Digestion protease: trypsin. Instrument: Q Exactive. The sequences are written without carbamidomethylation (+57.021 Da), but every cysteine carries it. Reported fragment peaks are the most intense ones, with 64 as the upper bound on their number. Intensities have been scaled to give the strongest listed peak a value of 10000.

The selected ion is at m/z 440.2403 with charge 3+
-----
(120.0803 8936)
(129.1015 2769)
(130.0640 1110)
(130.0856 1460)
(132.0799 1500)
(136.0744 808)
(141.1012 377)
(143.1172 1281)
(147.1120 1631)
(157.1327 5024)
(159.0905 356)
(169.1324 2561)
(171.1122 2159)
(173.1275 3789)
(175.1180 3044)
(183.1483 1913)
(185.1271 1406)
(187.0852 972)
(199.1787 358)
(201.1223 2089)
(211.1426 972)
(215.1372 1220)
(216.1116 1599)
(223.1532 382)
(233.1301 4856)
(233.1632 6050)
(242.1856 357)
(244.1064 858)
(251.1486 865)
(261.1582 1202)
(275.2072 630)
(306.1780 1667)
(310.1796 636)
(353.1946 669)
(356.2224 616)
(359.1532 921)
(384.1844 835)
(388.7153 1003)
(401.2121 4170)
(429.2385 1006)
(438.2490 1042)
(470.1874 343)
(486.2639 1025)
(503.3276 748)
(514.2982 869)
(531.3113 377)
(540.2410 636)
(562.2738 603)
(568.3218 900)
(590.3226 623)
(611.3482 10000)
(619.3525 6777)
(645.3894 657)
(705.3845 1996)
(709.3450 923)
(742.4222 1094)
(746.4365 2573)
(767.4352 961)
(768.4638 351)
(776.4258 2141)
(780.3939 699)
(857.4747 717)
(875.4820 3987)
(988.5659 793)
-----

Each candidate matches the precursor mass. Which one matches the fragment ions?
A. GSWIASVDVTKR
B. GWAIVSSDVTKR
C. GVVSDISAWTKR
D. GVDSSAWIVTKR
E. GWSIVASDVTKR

Candidate E, GWSIVASDVTKR. Totals of matched b and y ions: 5 for A, 5 for B, 1 for C, 3 for D and 10 for E.

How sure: almost certain, 99%
Ion assignments: 875.48 y8, 175.12 y1, 776.43 y7, 705.38 y6, 216.11 a2, 438.25 y8^2, 429.24 y8-18^2, 388.72 y7^2, 244.11 b2, 988.57 y9, 503.33 y4, 857.47 y8-18, 353.19 y6^2, 159.09 imm(W)